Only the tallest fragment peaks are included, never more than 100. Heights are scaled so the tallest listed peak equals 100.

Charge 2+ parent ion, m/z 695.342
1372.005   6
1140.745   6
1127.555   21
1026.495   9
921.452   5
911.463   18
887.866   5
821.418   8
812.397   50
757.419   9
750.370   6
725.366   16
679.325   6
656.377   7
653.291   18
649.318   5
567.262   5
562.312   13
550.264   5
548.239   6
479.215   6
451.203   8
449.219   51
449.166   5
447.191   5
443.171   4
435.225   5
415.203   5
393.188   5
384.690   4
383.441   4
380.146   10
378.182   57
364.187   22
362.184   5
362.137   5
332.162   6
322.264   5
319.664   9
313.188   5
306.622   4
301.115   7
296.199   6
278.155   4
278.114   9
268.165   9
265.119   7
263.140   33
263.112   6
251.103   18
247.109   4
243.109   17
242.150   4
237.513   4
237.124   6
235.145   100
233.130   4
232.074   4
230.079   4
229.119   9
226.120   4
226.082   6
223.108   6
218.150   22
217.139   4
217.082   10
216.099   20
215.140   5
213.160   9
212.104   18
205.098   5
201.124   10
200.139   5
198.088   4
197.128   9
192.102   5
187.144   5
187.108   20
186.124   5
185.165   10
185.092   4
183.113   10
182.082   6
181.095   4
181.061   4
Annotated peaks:
235.15,a2
378.18,y3
449.22,y4
812.40,y7
263.14,b2
218.15,y2
364.19,b3
187.11,internal-VS
911.46,y8
251.10,internal-SY
725.37,y6
217.08,internal-TD
380.15,internal-YTD
201.12,y2-NH3
1026.50,y9
265.12,internal-YT
237.12,internal-YT-CO
479.22,b4
223.11,internal-SY-CO
362.14,internal-YTD-H2O
435.23,internal-SYLA
200.14,y2-H2O
232.07,internal-AC[Carbamidomethyl]
247.11,internal-YT-H2O
Suggested sequence: VYTDVSYLAC[Carbamidomethyl]AK - 99%
Mods: carbamidomethylation on C10; Chemical formula: C62H96N14O20S; Calculated mass: 1388.6646 Da; Backbone bonds with an ion: 8 of 11; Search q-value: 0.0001; Residues whose order the peaks leave open: V1-Y2, Y7-L8, A11-K12

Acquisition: Sample conditions: organism: Escherichia coli prey with Bdellovibrio bacteriovorus predator; strain: B. bacteriovorus HD100 Δbd0875 on E. coli S17-1; material: empty bdelloplasts enriched by Percoll gradient; genotype: predator deletion of bd0875 (MIDAS adhesin). The peptides come from proteins digested with trypsin. Instrument: Q Exactive; fragmentation: HCD.